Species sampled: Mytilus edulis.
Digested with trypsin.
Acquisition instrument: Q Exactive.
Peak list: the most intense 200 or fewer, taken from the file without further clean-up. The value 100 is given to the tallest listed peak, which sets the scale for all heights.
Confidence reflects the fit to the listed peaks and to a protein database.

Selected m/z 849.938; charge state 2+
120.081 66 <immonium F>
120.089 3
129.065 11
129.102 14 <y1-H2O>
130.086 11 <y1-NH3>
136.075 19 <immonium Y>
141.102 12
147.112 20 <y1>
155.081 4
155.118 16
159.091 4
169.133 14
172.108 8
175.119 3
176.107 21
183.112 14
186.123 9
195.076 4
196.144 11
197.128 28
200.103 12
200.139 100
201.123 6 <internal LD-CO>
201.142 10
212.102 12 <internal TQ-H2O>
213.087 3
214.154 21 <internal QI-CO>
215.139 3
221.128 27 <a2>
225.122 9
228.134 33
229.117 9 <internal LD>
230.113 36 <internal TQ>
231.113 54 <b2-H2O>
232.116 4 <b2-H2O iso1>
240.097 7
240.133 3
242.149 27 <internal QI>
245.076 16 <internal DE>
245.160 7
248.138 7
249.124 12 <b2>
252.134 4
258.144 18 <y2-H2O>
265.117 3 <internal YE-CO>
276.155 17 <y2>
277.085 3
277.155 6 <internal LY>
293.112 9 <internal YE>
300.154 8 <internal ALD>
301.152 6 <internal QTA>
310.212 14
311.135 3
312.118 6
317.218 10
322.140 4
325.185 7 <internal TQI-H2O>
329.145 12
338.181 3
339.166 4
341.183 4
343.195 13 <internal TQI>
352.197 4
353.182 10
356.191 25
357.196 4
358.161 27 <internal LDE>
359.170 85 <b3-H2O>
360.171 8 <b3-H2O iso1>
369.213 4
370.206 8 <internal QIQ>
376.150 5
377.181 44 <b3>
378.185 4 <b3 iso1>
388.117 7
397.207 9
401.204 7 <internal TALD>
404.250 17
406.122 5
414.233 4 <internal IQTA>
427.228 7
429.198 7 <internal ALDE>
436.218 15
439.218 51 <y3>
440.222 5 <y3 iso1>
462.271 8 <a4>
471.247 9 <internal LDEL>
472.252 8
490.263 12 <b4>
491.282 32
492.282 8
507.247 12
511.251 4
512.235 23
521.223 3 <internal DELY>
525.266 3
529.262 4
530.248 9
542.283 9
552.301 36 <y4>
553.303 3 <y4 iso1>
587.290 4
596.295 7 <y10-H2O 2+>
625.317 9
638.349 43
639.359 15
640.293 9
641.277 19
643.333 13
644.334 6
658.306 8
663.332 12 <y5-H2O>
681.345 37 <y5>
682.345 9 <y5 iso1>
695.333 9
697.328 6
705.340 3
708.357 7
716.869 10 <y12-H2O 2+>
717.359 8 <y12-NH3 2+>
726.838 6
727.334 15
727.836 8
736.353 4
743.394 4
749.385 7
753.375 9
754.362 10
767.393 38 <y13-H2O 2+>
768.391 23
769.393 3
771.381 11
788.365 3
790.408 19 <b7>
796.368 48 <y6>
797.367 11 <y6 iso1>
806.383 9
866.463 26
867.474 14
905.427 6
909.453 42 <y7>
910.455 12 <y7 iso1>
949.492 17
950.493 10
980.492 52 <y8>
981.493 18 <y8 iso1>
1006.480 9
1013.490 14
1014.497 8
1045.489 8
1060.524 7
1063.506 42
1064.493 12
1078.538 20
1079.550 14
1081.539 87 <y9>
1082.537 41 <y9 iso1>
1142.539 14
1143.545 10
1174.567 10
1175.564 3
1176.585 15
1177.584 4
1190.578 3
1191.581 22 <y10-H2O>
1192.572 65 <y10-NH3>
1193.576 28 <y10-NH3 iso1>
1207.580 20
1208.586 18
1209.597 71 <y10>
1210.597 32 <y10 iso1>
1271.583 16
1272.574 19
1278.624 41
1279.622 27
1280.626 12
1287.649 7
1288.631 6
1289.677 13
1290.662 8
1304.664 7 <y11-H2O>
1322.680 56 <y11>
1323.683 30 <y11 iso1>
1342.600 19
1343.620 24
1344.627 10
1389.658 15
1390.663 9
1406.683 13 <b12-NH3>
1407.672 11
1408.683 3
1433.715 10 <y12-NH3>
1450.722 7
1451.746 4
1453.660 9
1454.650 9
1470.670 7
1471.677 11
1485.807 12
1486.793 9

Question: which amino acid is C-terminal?
The residue is lysine (K).

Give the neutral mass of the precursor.
First m/z − 1.00728, then × 2: 1697.861 Da.

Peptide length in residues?
Peptide length = 14 residues.

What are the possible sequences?
FTQIQTALDELYEK
Probability: 0.90
Likely interfering peptide: NIQAEEM(+15.99)VEFSSGLK (2+), giving b2 228.13, y3 317.22, b3 356.19, y4 404.25, b4 427.23, y5 491.28, y6 638.35, y8 866.46, y9 1013.49, y10 1142.54, y11 1271.58, y13 1470.67